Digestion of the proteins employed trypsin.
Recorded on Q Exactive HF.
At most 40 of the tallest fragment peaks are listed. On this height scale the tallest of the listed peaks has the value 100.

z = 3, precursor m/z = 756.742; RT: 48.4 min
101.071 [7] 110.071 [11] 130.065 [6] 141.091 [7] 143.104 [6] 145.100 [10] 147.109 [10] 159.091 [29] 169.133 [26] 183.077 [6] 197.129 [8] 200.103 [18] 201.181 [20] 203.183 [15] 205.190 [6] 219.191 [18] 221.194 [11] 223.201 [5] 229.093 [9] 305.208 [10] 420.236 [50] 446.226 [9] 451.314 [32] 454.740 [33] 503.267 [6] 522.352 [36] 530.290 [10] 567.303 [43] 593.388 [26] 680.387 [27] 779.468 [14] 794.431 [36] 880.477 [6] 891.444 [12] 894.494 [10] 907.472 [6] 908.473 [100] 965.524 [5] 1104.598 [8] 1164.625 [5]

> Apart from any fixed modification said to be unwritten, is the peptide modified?
Yes, namely an iTRAQ 8-plex tag on the N-terminus, deamidation on N1 and an iTRAQ 8-plex tag on K15.

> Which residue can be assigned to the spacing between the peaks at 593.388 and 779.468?
The observed gap, 186.080, agrees with the residue mass of tryptophan (W), 186.079.

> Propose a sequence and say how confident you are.
(itraq8)-N(deam)FINNPVAQADWAAK(itraq8)
Confidence in the match: 99%
Competing matches: none

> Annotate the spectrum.
ion	m/z
Q immonium	101.071
W immonium	159.091
internal-PV-CO	169.133
internal-PV	197.129
internal-AQ	200.103
internal-NN	229.093
cleaved tag	305.208
b1	420.236
y1	451.314
y2	522.352
b2	567.303
y3	593.388
b3	680.387
y4	779.468
b4	794.431
a5	880.477
b5-NH3	891.444
y5	894.494
b5	908.473
y6	965.524
b7	1104.598
y8	1164.625

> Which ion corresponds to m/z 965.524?
Identity of m/z 965.524: y6 - the last 6 residues (ADWAAK), charge 1+.

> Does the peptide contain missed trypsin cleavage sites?
No missed sites.

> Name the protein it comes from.
Myosin-11 (MYH11, A0A452E5B5), residues 19 to 33 (other genes whose proteins hold it: 1).